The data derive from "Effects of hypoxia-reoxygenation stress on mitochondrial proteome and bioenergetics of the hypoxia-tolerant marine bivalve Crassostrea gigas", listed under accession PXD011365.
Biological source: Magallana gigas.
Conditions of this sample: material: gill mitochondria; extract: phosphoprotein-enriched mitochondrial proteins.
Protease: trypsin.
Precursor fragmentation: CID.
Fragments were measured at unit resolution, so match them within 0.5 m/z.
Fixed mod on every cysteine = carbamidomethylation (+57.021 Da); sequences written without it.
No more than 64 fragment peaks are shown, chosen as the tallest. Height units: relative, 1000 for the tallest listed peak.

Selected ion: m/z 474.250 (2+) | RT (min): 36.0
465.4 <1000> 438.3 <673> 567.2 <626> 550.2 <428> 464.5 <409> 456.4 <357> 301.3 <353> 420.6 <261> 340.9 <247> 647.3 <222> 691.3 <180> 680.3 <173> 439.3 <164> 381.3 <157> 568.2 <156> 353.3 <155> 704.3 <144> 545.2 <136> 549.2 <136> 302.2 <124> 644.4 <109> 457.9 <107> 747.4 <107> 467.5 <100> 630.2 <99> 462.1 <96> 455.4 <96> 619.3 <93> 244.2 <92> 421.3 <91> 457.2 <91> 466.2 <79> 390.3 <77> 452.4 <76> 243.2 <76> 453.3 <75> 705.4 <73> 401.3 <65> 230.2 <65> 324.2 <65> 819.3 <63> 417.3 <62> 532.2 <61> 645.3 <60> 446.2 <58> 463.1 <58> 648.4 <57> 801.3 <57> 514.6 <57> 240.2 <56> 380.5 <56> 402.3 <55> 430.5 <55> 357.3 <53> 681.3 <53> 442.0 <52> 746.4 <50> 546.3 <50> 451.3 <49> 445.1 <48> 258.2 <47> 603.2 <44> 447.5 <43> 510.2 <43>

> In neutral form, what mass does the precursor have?
946.485 Da, obtained as 2 × (m/z − 1.00728).

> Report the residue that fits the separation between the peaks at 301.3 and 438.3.
Gap of 137.0 observed, consistent with residue mass 137.1 for histidine (H).

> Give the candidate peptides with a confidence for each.
  [Gln->pyro-Glu]-QGVLEHGPK (0.99)

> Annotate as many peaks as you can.
a3 240.2, y2 244.2, y3 301.3, y6^2 340.9, b4 or y7-H2O^2 381.3, y4 438.3, y4 M+1 439.3, precursor-H2O^2 465.4, b5 510.2, y5-H2O 549.2, y5-NH3 550.2, y5 567.2, y5 M+1 568.2, a6 619.3, b6-NH3 630.2, b6 647.3, b6 M+1 648.4, y6 680.3, y6 M+1 681.3, b7 704.3, b7 M+1 705.4

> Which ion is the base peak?
Peak m/z 465.4 -> precursor-H2O^2: the whole peptide after loss of water.

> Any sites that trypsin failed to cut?
No, none.

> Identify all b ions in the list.
b5, b6 and b7.